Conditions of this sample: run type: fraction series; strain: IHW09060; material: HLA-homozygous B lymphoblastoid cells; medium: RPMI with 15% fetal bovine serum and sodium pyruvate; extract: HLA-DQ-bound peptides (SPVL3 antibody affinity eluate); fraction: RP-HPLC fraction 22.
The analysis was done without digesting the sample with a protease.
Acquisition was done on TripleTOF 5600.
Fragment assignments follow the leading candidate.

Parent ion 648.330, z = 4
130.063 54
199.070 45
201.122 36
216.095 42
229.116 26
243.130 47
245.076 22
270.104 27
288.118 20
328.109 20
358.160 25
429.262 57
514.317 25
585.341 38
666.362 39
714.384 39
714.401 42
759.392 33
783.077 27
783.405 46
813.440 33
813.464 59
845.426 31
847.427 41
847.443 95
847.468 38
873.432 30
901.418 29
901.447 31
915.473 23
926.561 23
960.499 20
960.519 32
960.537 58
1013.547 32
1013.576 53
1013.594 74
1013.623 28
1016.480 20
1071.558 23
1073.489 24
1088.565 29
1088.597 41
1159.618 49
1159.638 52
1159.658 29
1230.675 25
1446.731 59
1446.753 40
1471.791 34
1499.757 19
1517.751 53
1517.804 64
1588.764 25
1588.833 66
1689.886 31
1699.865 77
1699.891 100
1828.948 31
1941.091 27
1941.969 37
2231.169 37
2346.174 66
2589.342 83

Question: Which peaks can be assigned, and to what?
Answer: 847.443: y_6; 960.519: y_7; 1088.597: y_8; 1159.618: y_9; 1230.675: y_10; 666.362: y_11++; 1446.731: y_12; 1517.751: y_13; 759.392: y_13++; 1588.833: y_14; 1689.886: y_15; 845.426: y_15++; 783.077: y_20+++; 358.160: b_6++; 901.418: b_7; 1073.489: b_9; 1071.558: y_8-NH3; 1499.757: y_13-H2O; 216.095: a_2; 873.432: a_7; 270.104: int(ADT-H2O); 288.118: int(ADT); 514.317: int(TQRK); 783.405: y_20+++ isotope

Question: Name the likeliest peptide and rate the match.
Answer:
1) NEDLRSWTAADTAAQITQRKWE - 99%

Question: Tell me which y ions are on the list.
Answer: y6, y7, y8, y9, y10, y11, y12, y13, y14, y15 and y20.

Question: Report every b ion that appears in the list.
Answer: b6, b7 and b9.

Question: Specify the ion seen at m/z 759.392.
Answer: The ion at m/z 759.392 is y_13++, corresponding to the last 13 residues (ADTAAQITQRKWE), charge 2+.